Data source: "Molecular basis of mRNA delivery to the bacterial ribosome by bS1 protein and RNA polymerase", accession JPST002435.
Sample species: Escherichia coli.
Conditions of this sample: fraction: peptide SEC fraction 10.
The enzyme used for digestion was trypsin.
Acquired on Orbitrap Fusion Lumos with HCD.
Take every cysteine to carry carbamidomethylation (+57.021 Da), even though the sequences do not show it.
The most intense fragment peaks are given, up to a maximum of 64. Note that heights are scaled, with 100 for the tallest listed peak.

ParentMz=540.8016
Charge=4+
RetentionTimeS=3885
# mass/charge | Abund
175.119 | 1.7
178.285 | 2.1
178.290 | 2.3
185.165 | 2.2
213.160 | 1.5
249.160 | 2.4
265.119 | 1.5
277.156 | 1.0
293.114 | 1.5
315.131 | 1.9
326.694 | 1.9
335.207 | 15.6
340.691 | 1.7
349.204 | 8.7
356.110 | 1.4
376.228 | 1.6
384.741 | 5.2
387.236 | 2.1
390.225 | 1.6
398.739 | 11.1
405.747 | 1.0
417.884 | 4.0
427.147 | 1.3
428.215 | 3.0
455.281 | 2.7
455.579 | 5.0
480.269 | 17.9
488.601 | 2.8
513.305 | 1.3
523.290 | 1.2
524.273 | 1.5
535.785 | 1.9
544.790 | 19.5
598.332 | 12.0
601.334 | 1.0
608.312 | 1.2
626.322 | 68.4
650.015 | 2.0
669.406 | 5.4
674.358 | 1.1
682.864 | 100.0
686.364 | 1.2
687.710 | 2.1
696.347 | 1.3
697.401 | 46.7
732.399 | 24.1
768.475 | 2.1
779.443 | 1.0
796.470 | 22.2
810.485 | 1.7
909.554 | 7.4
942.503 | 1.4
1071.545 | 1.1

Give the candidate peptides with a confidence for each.
VLRDNVVIYEGELESLRR, 0.99

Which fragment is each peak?
175.119 -> y1, 387.236 -> y6^2, 480.269 -> y8^2, 544.790 -> y9^2, 626.322 -> y10^2, 417.884 -> y10^3, 682.864 -> y11^2, 455.579 -> y11^3, 732.399 -> y12^2, 488.601 -> y12^3, 650.015 -> y16^3, 687.710 -> y17^3, 213.160 -> b2, 598.332 -> b5, 697.401 -> b6, 349.204 -> b6^2, 796.470 -> b7, 398.739 -> b7^2, 909.554 -> b8, 455.281 -> b8^2, 601.334 -> b10^2, 942.503 -> y8-17, 1071.545 -> y9-17, 535.785 -> y9-18^2, 340.691 -> b6-17^2, 779.443 -> b7-17, 390.225 -> b7-17^2, 185.165 -> a2, 669.406 -> a6, 768.475 -> a7, 249.160 -> internal-IY-28, 265.119 -> internal-YE-28, 277.156 -> internal-IY, 293.114 -> internal-YE, 428.215 -> internal-DNVV

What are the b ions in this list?
b2, b5, b6, b7, b8 and b10.

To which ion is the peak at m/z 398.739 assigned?
m/z: 398.739 | Ion: b7^2 | Description: the first 7 residues (VLRDNVV), charge 2+

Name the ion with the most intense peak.
The m/z 682.864 peak is y11^2, meaning the last 11 residues (IYEGELESLRR), charge 2+.

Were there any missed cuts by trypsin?
Total missed: 2 (after R3 and R17).